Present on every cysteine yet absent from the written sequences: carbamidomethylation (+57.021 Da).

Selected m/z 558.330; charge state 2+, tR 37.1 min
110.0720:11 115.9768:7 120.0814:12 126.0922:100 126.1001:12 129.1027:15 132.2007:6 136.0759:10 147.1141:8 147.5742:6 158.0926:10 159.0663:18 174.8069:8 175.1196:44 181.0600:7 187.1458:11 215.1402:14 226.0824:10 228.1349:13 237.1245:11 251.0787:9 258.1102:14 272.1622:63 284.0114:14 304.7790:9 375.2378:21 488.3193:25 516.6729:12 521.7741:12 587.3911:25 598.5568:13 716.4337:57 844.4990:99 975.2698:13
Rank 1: (ac)-TKQEVLSLR
Posterior probability: 90%
PTMs: acetylation on the N-terminus; Matched intensity: 50%; Backbone bonds with an ion: 6 of 8; Taxon: Homo sapiens; Measured neutral mass: 1114.645 Da; Order not shown by the fragments: T1-K2, S7-L8
Fragment assignments: 175.1196 is y(1), 375.2378 is y(3), 488.3193 is y(4), 587.3911 is y(5), 716.4337 is y(6), 844.4990 is y(7), 272.1622 is b(2), 158.0926 is y(1)-NH3, 258.1102 is int. QE

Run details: The analysed material came from Homo sapiens. Digest: trypsin. Precursor fragmentation: HCD.